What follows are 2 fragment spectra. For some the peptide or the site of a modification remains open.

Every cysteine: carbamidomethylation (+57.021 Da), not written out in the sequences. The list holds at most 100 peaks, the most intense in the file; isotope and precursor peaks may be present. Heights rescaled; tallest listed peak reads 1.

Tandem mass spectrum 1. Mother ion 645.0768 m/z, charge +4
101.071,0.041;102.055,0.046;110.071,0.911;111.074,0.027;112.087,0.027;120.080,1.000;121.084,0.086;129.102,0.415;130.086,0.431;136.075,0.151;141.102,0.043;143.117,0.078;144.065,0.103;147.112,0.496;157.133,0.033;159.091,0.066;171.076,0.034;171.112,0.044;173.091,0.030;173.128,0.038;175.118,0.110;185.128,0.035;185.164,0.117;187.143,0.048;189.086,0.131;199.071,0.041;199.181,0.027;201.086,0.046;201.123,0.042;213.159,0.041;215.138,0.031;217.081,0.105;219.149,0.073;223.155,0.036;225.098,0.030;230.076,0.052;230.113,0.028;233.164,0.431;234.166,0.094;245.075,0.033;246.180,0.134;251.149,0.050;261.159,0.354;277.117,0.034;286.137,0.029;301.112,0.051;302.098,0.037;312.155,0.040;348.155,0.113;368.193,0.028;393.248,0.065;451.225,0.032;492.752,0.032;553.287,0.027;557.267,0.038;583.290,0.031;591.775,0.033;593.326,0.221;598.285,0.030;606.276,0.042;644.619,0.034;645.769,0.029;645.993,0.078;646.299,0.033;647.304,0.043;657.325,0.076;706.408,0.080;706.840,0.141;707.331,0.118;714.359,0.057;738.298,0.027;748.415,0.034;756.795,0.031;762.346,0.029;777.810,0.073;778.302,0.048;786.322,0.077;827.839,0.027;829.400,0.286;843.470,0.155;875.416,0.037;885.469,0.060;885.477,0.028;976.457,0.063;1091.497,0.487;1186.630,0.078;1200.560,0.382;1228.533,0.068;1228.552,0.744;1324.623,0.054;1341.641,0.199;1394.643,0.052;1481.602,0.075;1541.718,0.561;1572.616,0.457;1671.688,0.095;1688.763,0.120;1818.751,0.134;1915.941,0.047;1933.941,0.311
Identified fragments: no assignments
Match: no reliable match

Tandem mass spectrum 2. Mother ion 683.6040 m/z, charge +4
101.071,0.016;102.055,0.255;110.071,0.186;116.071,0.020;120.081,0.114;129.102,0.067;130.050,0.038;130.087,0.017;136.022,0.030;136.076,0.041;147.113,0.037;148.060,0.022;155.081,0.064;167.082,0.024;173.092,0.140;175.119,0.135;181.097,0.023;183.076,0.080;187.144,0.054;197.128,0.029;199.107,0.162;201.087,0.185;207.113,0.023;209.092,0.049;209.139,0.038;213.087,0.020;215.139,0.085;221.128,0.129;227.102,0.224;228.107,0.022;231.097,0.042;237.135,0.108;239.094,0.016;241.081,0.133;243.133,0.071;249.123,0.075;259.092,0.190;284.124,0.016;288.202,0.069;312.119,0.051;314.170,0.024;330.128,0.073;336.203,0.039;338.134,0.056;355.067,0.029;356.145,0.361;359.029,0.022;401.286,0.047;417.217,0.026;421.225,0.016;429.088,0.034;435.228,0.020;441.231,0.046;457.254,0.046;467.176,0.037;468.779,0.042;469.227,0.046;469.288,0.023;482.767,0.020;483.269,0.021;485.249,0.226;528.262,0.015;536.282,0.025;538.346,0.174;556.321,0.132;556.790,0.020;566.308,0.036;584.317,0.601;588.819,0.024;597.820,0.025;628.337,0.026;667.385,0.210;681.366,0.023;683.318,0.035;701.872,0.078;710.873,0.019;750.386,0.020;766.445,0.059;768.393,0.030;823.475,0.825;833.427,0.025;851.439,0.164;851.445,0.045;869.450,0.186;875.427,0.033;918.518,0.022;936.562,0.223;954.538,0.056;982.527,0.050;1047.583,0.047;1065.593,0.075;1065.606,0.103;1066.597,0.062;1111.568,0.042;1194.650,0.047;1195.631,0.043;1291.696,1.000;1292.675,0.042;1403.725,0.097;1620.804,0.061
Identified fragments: no assignments
Match: no reliable match

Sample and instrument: The sample was digested using trypsin. Measurements were performed with Q Exactive as the instrument. Note that fragments of known charge are reported as if singly charged.